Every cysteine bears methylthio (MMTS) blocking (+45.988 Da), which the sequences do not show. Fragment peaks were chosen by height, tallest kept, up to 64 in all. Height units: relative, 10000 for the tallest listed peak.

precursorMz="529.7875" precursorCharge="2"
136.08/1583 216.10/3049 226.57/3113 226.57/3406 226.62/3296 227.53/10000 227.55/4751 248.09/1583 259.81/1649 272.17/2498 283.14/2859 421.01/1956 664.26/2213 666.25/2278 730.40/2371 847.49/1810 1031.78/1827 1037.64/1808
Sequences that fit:
  SQIDMLVPR [strong]
Theoretical neutral mass: 1057.5590 Da
Precursor error: +1.4 ppm
Backbone bonds with an ion: 3 of 8
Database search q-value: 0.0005
Protein match: Mitofusin-2 (MFN2, O95140)
Residues: 511-519
Observed mass: 1057.560 Da
Order not fixed by the main ion series: S1-Q2, D4-V7, P8-R9
Explained peaks:
216.10	b2
272.17	y2
730.40	y6

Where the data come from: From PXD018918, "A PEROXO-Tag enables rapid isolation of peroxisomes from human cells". Species: Homo sapiens. Sample conditions: strain: HEK293T; material: whole-cell lysate; extract: none (whole-cell digest); pool: Control-PEROXO and HA-PEROXO cells combined, high pH fractionated. The sample was digested using trypsin. Run on Q Exactive HF-X.